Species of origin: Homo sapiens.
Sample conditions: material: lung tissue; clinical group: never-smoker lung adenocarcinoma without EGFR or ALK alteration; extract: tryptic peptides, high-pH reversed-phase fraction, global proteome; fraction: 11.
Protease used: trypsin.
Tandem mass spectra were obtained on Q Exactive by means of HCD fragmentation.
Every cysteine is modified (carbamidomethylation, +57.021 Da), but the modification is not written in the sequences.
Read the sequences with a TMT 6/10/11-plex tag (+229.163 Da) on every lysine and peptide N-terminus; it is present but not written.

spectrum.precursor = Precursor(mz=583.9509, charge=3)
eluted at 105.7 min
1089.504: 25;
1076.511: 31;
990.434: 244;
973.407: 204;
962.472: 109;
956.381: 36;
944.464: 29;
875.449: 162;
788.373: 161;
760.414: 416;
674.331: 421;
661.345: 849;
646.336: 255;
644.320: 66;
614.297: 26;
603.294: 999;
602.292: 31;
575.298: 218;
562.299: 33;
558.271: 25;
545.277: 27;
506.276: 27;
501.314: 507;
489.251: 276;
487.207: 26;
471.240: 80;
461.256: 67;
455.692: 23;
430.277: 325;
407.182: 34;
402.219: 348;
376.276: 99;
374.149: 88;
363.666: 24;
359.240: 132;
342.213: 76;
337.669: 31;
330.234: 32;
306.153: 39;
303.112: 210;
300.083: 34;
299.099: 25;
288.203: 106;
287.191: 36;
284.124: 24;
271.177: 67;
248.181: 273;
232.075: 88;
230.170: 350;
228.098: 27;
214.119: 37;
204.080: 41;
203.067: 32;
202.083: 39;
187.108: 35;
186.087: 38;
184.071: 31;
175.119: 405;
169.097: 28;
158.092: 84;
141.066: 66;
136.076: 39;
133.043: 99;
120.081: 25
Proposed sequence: GDSNANSDVCAAALR 99%
Mods: only the fixed ones
Calculated monoisotopic mass: 1748.8315 Da
Explained intensity: 86%
Bond coverage: 13 of 14
Precursor neutral mass: 1748.831 Da
Marked peaks:
133.043 → C(cam) immonium
158.092 → y1-NH3
175.119 → y1
184.071 → internal-SN-H2O
186.087 → internal-NA
202.083 → internal-SN
203.067 → internal-DS
204.080 → internal-CA-CO
214.119 → internal-AAA
230.170 → intact tag
232.075 → internal-CA
271.177 → y2-NH3
287.191 → b1
288.203 → y2
303.112 → internal-CAA
342.213 → y3-NH3
359.240 → y3
374.149 → internal-CAAA
402.219 → b2
430.277 → y4
461.256 → a3
471.240 → b3-H2O
489.251 → b3
501.314 → y5
575.298 → a4
603.294 → b4
644.320 → y6-NH3
646.336 → a5
661.345 → y6
674.331 → b5
760.414 → y7
788.373 → b6
944.464 → y9-H2O
962.472 → y9
973.407 → b8-NH3
990.434 → b8
1076.511 → y10
1089.504 → b9